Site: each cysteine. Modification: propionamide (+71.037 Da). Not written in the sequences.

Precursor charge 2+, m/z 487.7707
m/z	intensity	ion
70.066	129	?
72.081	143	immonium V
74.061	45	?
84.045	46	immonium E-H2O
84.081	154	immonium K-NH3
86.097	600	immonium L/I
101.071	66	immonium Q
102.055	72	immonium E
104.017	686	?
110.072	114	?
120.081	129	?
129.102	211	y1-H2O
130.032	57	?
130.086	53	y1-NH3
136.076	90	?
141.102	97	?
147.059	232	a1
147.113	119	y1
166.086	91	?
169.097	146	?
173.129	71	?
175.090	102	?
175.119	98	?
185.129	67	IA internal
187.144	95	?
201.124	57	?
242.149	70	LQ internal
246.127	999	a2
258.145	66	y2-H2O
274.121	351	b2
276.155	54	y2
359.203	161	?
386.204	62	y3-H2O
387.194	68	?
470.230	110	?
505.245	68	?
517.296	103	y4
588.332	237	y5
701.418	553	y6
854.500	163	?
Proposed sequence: CVIALQEK
Certainty: 99%
Modifications: only the fixed ones; Calculated mass: 973.5267 Da; Cleavages seen: 5 of 7; Source protein: Catenin alpha-1 (CTNNA1, Q3MHM6); Position in protein: 526-533

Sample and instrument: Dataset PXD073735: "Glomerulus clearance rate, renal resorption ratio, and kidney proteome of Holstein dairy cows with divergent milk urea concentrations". Sampled organism(s): Bos taurus. Sample details: strain: German Holstein; material: kidney cortex and medulla; medium: total mixed ration, 15% crude protein. Enzyme: trypsin. Run on Q Exactive HF.